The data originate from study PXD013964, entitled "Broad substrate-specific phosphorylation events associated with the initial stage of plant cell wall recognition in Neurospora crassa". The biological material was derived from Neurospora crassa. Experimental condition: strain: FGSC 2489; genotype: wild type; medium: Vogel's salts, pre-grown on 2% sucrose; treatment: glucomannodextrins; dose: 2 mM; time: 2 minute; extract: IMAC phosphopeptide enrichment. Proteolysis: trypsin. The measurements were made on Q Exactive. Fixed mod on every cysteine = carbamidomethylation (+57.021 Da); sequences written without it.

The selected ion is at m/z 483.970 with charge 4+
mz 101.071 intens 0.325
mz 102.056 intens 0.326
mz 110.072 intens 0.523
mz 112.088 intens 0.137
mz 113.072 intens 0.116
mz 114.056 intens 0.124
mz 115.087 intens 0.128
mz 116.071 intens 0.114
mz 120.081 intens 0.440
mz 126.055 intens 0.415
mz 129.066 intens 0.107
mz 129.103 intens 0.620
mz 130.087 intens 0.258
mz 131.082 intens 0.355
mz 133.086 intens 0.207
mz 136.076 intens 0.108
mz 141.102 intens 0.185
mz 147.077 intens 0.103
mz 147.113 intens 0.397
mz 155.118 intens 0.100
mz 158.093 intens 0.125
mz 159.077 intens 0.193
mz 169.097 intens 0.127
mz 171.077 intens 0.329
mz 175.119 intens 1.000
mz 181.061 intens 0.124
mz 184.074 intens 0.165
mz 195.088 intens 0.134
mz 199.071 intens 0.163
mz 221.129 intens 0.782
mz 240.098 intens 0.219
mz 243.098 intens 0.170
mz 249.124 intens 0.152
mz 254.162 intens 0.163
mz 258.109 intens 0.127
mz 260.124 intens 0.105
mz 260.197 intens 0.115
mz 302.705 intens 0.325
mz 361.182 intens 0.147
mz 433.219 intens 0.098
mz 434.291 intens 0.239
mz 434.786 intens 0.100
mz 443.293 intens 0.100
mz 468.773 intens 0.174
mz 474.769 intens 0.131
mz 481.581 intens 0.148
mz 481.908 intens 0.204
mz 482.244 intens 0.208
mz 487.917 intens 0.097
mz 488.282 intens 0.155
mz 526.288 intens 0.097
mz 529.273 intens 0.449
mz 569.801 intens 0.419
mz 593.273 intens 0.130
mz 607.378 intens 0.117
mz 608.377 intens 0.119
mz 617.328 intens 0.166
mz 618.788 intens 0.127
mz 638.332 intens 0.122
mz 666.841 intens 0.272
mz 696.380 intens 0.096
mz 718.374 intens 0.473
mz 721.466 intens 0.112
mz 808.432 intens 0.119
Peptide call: ESSAQGHSSRPIS(ph)PAADR
Assignment confidence: highly likely
Also possible: nothing close
Explained intensity: 31%
Backbone bonds with an ion: 4 of 17
Residues whose order the peaks leave open: E1-H7, S8-S13, P14-A15, A16-D17
Labelled peaks:
m/z 101.071: imm(Q)
m/z 102.056: a1
m/z 110.072: imm(H)
m/z 112.088: imm(R-NH3)
m/z 158.093: y1-NH3
m/z 175.119: y1
m/z 199.071: b2-H2O
m/z 258.109: internal-AAD
m/z 361.182: y3
m/z 526.288: y10-H3PO4++
m/z 529.273: y5
m/z 569.801: y11-H3PO4++
m/z 618.788: y11++
m/z 638.332: y12-H3PO4++
m/z 666.841: y13-H3PO4++
m/z 808.432: y8-H3PO4